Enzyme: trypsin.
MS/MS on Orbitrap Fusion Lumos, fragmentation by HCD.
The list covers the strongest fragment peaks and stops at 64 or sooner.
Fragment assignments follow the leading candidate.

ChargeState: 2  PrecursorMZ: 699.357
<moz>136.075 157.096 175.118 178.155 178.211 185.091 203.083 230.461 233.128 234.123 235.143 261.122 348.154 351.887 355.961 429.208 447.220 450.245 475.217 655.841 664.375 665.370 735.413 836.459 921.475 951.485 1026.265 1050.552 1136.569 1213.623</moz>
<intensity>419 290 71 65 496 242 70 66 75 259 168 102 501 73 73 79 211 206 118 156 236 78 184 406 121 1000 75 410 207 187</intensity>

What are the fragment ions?
136.075 -> imm(Y); 157.096 -> a2; 175.118 -> y1; 185.091 -> b2; 233.128 -> internal PY-CO; 261.122 -> internal PY; 348.154 -> b3; 429.208 -> b4-H2O; 447.220 -> b4; 450.245 -> y4; 475.217 -> internal PYVD; 655.841 -> y12^2+; 664.375 -> y6; 735.413 -> y7; 836.459 -> y8; 951.485 -> y9; 1050.552 -> y10; 1213.623 -> y11

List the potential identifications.
SPYVDTATIGFAR
Estimated confidence: secure
Alternative assignments: -

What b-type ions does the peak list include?
b2, b3 and b4.

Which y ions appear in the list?
y1, y4, y6, y7, y8, y9, y10, y11 and y12.